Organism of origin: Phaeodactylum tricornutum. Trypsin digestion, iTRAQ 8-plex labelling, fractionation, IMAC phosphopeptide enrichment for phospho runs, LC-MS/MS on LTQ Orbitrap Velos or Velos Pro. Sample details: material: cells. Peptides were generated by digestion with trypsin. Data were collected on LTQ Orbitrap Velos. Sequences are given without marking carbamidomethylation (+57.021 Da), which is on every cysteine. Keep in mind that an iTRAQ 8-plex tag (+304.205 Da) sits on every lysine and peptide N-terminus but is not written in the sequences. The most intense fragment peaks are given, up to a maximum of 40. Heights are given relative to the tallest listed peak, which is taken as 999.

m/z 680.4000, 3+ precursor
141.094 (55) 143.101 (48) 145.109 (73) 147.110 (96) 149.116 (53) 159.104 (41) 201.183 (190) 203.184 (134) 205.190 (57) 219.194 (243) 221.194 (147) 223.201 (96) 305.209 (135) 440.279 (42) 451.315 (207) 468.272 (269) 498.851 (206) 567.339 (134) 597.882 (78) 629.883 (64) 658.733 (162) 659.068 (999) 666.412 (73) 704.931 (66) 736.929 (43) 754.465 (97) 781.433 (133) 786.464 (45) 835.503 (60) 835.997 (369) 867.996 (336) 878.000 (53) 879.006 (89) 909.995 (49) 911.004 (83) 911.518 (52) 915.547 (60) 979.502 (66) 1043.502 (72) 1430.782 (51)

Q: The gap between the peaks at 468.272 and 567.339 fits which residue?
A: The peaks are 99.067 apart, matching valine (V) with residue mass 99.068.

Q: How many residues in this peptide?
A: 9 amino acid residues.

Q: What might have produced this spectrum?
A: YVVDM[Oxidation]DLKK (confidence 0.99)

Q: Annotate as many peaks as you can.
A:
  451.315 y1
  498.851 y3++
  629.883 y5++
  736.929 y7++
  786.464 y8++
  468.272 b1
  567.339 b2
  666.412 b3
  781.433 b4
  1043.502 b6
  597.882 y5-CH4SO++
  704.931 y7-CH4SO++
  754.465 y8-CH4SO++
  979.502 b6-CH4SO
  440.279 a1
  659.068 parent-CH4SO+++
  305.209 whole tag